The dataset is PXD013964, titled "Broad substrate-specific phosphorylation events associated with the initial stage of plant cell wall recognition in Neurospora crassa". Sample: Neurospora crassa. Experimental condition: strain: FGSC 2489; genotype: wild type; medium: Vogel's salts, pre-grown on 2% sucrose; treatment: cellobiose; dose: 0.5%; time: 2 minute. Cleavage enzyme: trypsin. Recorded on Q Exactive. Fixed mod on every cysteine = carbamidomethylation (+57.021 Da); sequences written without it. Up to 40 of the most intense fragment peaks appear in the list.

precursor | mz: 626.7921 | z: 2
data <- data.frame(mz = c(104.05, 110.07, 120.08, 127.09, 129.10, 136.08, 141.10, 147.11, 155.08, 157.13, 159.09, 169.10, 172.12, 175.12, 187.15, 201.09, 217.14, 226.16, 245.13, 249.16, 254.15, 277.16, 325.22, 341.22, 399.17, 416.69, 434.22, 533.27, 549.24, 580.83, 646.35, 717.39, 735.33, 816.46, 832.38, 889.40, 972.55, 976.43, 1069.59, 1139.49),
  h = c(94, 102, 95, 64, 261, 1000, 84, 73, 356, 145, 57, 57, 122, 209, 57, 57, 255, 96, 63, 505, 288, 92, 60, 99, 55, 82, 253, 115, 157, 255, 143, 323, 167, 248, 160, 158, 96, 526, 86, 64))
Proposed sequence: LYSGPWDCVR
Confidence: high
Next best: none
Modifications: only the fixed ones; Precursor error: -0.8 ppm; Intensity explained: 54%; Bond coverage: 8 of 9; Organism: Neurospora crassa
Peak labels:
136.08: immonium Y
976.43: y8
249.16: a2
155.08: internal GP
434.22: y3
175.12: y1
735.33: y5
832.38: y6
889.40: y7
549.24: y4
277.16: b2
416.69: y6++
127.09: internal GP-CO
1139.49: y9
159.09: immonium W
399.17: internal PWD